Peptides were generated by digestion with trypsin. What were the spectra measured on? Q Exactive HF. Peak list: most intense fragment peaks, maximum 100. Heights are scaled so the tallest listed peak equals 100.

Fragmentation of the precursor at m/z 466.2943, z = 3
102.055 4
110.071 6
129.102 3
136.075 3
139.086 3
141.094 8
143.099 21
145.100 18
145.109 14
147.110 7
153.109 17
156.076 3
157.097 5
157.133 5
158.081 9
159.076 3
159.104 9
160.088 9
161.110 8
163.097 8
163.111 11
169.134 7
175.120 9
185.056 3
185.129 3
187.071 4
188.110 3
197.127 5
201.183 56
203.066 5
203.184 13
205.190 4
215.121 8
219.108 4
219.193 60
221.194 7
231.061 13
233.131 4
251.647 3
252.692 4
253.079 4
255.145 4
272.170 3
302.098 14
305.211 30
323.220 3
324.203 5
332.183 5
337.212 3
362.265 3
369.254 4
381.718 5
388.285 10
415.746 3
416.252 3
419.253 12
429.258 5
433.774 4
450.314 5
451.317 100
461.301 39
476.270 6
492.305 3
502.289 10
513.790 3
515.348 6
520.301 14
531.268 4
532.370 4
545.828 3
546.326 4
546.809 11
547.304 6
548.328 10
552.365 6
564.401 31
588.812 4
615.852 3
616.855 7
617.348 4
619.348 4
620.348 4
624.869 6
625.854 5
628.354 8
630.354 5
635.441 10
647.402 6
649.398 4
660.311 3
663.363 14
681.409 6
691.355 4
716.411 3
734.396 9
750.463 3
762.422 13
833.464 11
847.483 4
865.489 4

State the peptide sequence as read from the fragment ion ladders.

The neutral mass calculated from the precursor m/z 466.2943 and charge 3+ is 1395.861 Da.

y ladder, read from the C-terminal end, beginning with water plus a proton (19.018):
y1 451.317: +432.299 = K(+304.21)
y2 564.401: +113.084 = L/I
y3 635.441: +71.040 = A
y4 750.463: +115.022 = D
y5 865.489: +115.026 = D
What is left from the last y ion to MH+: 531.38 = a gap that fits K(+304.21) + V (order open)

b series | from N-terminus | start H+ (1.007):
b2 532.370: +531.363 = a gap that fits K(+304.21) + V (order open)
b3 647.402: +115.032 = D
b4 762.422: +115.020 = D
b5 833.464: +71.042 = A
From the final b ion to the whole peptide (MH+ minus water): 545.39 = a gap that fits K(+304.21) + L/I (order open)

These singly charged ions give only part of the sequence: [531.363]DDALK(+304.21). L = Leu or Ile.

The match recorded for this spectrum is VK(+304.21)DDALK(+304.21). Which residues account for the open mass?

VK(+304.21) weighs 531.369, for the gap of 531.363.
Total: 1395.855 Da calculated, 1395.861 Da from the precursor.

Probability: 0.99
Ion assignments: {"y1": 451.317, "y2": 564.401, "y3": 635.441, "y4": 750.463, "y5": 865.489, "y6++": 649.398, "b2": 532.370, "b3": 647.402, "b3++": 324.203, "b4": 762.422, "b4++": 381.718, "b5": 833.464, "y5-H2O": 847.483, "b2-NH3": 515.348, "int DDA": 302.098, "int K(+304.21)DD": 663.363, "int K(+304.21)DDA": 734.396, "intact tag": 305.211}